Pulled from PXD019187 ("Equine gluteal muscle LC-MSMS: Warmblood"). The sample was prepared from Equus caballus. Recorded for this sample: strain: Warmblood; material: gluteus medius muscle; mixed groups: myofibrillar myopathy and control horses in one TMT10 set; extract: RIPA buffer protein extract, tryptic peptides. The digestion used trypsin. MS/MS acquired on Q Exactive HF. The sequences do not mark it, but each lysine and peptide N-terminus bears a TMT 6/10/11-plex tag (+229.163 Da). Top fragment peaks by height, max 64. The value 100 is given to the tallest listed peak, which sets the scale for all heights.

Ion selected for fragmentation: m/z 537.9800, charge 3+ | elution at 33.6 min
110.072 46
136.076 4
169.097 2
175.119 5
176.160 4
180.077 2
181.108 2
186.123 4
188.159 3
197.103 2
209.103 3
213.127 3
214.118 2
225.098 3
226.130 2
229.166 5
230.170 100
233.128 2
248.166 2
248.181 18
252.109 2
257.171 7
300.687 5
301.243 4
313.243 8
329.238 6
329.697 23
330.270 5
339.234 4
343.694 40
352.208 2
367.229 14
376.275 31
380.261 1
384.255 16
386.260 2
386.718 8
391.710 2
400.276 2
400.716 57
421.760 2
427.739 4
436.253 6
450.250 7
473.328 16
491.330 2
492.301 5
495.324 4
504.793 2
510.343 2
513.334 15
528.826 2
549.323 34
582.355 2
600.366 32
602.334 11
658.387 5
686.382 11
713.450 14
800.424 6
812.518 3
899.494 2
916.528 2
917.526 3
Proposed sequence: VYGHNVISHK
Assignment confidence: secure
PTMs: only the fixed ones
Elemental formula: C68[13C]8H120N18[15N]2O18
Calculated mass: 1610.9299 Da
Share of listed intensity explained: 71%
Protein: Kelch-like protein 41 (KLHL41, F6W4S0)
Species: Equus caballus
Order taken from the database: none
Labelled peaks: {"y1 +K": 376.275, "y2 +H": 513.334, "y2^2+": 257.171, "y3 +S": 600.366, "y3^2+": 300.687, "y4 +I": 713.450, "y5 +V": 812.518, "b1 +V": 329.238, "b2 +Y": 492.301, "b3 +G": 549.323, "b4 +H": 686.382, "b4^2+": 343.694, "b5 +N": 800.424, "b5^2+": 400.716, "b6 +V": 899.494, "b6^2+": 450.250, "y2-H2O": 495.324, "y3-H2O": 582.355, "b5-H2O^2+": 391.710, "a1": 301.243, "a4": 658.387, "NV-CO internal": 186.123, "SH-CO internal": 197.103, "NV internal": 214.118, "SH internal": 225.098, "HN internal": 252.109, "Imm-H": 110.072, "Imm-Y": 136.076, "whole tag": 230.170}